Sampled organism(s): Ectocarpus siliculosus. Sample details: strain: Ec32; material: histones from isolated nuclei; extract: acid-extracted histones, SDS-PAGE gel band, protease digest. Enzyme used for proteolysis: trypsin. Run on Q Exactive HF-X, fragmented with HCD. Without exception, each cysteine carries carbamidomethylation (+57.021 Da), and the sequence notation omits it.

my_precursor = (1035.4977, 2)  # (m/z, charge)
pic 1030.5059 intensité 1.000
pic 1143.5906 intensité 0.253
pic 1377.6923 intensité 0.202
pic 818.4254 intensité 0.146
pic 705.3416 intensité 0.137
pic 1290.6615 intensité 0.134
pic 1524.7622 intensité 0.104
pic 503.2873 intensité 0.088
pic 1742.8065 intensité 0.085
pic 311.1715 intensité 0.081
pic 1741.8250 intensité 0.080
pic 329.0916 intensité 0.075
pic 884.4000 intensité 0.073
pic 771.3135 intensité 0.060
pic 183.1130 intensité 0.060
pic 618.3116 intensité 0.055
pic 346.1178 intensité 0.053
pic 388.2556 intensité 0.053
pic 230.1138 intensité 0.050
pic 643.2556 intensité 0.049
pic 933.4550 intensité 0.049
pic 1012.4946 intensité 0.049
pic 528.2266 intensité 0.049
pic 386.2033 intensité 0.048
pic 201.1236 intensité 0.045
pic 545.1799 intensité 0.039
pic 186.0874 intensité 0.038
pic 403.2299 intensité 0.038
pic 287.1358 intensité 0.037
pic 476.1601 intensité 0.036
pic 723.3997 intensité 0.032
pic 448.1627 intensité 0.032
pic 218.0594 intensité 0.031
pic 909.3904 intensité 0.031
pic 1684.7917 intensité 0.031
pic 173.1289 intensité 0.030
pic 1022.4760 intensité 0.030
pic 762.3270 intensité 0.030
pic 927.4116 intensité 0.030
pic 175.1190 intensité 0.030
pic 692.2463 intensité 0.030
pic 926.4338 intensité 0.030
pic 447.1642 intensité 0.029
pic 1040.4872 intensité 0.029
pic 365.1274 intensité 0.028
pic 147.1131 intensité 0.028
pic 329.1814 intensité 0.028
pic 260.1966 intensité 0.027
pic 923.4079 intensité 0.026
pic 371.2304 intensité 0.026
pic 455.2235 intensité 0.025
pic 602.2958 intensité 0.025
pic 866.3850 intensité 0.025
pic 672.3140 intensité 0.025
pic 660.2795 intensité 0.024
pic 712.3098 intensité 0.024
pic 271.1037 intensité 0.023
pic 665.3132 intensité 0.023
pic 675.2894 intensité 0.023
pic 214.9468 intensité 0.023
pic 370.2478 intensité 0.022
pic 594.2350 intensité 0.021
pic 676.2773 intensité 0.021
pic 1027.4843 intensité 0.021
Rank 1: VTQGCFSFLPDLSDDQIK (confidence 99%)
Modifications: only the fixed ones | Calculated mass: 2068.9776 Da | Precursor mass error: +1.6 ppm | Share of listed intensity explained: 80% | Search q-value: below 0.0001 | Species: Ectocarpus siliculosus | Observed mass: 2068.981 Da
Fragment ions:
147.1131: y(1)
173.1289: a(2)
183.1130: b(2)-H2O
186.0874: int. QG
201.1236: b(2)
218.0594: int. GC
230.1138: int. TQ
260.1966: y(2)
287.1358: int. TQG
311.1715: b(3)-H2O
329.1814: b(3)
346.1178: int. QGC
365.1274: int. GCF
370.2478: y(3)-H2O
371.2304: y(3)-NH3
386.2033: b(4)
388.2556: y(3)
447.1642: int. TQGC
503.2873: y(4)
528.2266: b(5)-H2O
618.3116: y(5)
643.2556: int. PDLSDD
675.2894: b(6)-H2O
676.2773: b(6)-NH3
705.3416: y(6)
762.3270: b(7)-H2O
818.4254: y(7)
909.3904: b(8)-H2O
926.4338: y(16)-H2O^2
927.4116: b(8)
933.4550: y(8)
1012.4946: y(9)-H2O
1022.4760: b(9)-H2O
1030.5059: y(9)
1040.4872: b(9)
1143.5906: y(10)
1290.6615: y(11)
1377.6923: y(12)
1524.7622: y(13)
1684.7917: y(14)
1741.8250: y(15)